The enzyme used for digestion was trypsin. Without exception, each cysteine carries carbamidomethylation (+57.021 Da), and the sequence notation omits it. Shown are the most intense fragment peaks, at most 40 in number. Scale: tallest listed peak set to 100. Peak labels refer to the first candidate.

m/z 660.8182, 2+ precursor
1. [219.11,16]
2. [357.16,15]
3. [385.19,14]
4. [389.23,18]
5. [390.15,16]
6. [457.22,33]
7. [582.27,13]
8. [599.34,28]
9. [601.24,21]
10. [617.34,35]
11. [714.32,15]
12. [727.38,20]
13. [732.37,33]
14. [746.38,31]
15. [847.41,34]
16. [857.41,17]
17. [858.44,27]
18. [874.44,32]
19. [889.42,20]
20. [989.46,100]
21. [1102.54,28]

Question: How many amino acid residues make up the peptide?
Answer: Length: 10 residues.

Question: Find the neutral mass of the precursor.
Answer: 1319.622 Da, i.e. (m/z − 1.00728) × 2.

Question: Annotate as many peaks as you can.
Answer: 389.23: y3, 617.34: y4, 746.38: y5, 874.44: y6, 989.46: y7, 1102.54: y8, 219.11: b2, 599.34: y4-18, 857.41: y6-17, 601.24: internal-DQEK(+100.02)

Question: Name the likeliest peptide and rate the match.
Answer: {"FAIDQEK(+100.02)LEK": "highly likely"}

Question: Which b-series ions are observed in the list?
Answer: b2.

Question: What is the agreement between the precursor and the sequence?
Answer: Since the calculated m/z is 660.8377, the error works out to -29.5 ppm.

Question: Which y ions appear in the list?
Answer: y3, y4, y5, y6, y7 and y8.

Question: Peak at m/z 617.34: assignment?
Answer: mz=617.34; ion=y4; description=the last 4 residues (KLEK), charge 1+